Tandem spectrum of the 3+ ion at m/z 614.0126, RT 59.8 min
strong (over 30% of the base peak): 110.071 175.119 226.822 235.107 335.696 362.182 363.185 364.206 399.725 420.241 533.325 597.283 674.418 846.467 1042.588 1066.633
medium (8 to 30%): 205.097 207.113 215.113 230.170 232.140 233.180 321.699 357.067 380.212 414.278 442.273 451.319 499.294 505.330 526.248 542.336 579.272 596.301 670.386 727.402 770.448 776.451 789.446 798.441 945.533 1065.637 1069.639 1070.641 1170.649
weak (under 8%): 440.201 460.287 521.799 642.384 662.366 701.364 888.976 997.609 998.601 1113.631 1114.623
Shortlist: {"[+304.2071]-DIHGAPVGDTLTLAR": "very high, 99%"}
PTMs: a TMTpro tag on the N-terminus | Elemental formula: C74[13C]7H135N21[15N]2O25 | Calculated mass: 1839.0175 Da | Explained intensity: 55% | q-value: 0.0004 | Order not shown by the fragments: T10-L11, T12-A14
Matched peaks: 110.071 [immonium H] | 175.119 [y1] | 335.696 [b3 2+] | 364.206 [b4 2+] | 399.725 [b5 2+] | 420.241 [b1] | 442.273 [y4-H2O] | 460.287 [y4] | 505.330 [a2] | 521.799 [y10 2+] | 533.325 [b2] | 642.384 [a3] | 670.386 [b3] | 674.418 [y6] | 727.402 [b4] | 770.448 [a5] | 789.446 [y7] | 798.441 [b5] | 846.467 [y8] | 945.533 [y9] | 1042.588 [y10] | 1113.631 [y11] | 1170.649 [y12]

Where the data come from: Peptides were generated by digestion with trypsin. Run on Orbitrap Fusion Lumos.